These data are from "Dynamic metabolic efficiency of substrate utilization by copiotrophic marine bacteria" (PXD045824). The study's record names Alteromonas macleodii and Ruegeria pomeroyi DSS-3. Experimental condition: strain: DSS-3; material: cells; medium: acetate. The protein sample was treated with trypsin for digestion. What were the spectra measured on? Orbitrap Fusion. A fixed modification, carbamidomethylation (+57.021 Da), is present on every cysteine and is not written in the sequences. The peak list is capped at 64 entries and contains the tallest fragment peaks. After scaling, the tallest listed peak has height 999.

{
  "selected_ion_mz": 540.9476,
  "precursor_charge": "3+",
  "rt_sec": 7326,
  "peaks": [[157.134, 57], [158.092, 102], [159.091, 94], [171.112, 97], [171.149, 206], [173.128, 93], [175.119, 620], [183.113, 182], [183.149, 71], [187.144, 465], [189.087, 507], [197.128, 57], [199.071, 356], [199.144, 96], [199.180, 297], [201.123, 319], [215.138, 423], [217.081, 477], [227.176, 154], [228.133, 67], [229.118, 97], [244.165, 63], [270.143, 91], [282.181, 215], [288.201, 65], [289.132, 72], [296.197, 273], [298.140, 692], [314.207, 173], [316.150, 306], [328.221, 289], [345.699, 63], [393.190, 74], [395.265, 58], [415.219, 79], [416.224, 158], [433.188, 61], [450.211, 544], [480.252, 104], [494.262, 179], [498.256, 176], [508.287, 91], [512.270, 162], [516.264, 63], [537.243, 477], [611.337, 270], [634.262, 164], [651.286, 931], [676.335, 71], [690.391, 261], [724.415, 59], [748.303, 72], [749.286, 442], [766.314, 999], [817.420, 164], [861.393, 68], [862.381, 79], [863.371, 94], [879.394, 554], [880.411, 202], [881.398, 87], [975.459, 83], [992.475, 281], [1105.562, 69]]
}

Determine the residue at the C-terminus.
R, that is, arginine.

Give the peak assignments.
175.119 is y1 | 393.190 is y3 | 450.211 is y4 | 537.243 is y5 | 651.286 is y6 | 766.314 is y7 | 879.394 is y8 | 992.475 is y9 | 1105.562 is y10 | 217.081 is b2 | 316.150 is b3 | 415.219 is b4 | 516.264 is b5 | 158.092 is y1-17 | 289.132 is y2-17 | 433.188 is y4-17 | 634.262 is y6-17 | 748.303 is y7-18 | 749.286 is y7-17 | 861.393 is y8-18 | 975.459 is y9-17 | 199.071 is b2-18 | 298.140 is b3-18 | 498.256 is b5-18 | 611.337 is b6-18 | 724.415 is b7-18 | 189.087 is a2 | 171.149 is internal VV-28 | 173.128 is internal TV-28 | 183.113 is internal TV-18 | 187.144 is internal TL-28 | 197.128 is internal TL-18 | 199.144 is internal VV | 199.180 is internal LL-28 | 201.123 is internal TV | 215.138 is internal TL | 227.176 is internal LL | 229.118 is internal LD | 296.197 is internal VTL-18 | 314.207 is internal VTL | 328.221 is internal TLL

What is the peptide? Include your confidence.
DTVVTLLLDNSGSMR
Reliability: 0.99

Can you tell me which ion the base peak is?
The annotation at m/z 766.314 is y7, which stands for the last 7 residues (DNSGSMR), charge 1+.

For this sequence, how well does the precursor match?
That is an error of +1.3 ppm, since the calculated m/z is 540.9469.